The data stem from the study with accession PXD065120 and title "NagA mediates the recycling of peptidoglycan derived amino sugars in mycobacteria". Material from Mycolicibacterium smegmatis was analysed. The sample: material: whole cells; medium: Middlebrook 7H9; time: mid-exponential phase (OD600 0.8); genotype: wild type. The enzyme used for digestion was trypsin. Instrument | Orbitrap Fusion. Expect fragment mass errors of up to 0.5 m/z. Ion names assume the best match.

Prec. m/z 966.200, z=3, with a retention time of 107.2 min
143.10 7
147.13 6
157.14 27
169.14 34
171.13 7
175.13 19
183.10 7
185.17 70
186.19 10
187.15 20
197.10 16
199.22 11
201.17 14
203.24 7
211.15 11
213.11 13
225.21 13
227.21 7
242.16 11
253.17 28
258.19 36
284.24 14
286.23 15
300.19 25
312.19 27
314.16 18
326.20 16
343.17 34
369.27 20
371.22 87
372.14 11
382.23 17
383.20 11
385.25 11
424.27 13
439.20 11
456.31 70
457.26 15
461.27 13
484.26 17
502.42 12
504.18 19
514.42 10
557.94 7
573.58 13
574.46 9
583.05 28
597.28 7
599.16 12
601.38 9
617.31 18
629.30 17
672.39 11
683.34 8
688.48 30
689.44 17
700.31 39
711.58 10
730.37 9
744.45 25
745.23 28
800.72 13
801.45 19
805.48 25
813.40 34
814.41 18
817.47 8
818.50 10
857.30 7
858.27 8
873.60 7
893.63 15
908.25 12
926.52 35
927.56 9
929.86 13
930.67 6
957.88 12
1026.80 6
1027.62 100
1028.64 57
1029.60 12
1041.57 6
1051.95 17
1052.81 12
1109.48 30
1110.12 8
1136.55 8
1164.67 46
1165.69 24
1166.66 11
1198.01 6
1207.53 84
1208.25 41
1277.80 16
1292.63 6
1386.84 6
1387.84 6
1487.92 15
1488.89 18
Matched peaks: 175.13 = y1 +R, 688.48 = y6, 817.47 = y7 +E, 1027.62 = y9 +PI, 514.42 = y9++, 1164.67 = y10 +H, 583.05 = y10++, 1277.80 = y11 +L, 1487.92 = y13 +PL, 744.45 = y13++, 957.88 = y17++, 1051.95 = y19++ +GM, 1109.48 = y20++ +D, 1207.53 = y22++ +PV, 805.48 = y22+++, 185.17 = b2 +LA, 314.16 = b3 +E, 371.22 = b4 +G, 484.26 = b5 +I, 258.19 = y2-H2O, 926.52 = b18-H2O++, 286.23 = a3, 456.31 = a5, 157.14 = a2 or y1-H2O, 801.45 = b16-H2O++ or y14++, 372.14 = b4 isotope, 689.44 = y6 isotope, 1028.64 = y9 isotope, 1165.69 = y10 isotope
First choice: LAEGIPVDGMEALLPLLHPIEPTTLTR (confidence 99%)
Modified residues: none
Formula: C131H218N32O39S
Theoretical neutral mass: 2895.5780 Da
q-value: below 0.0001
Observed mass: 2895.578 Da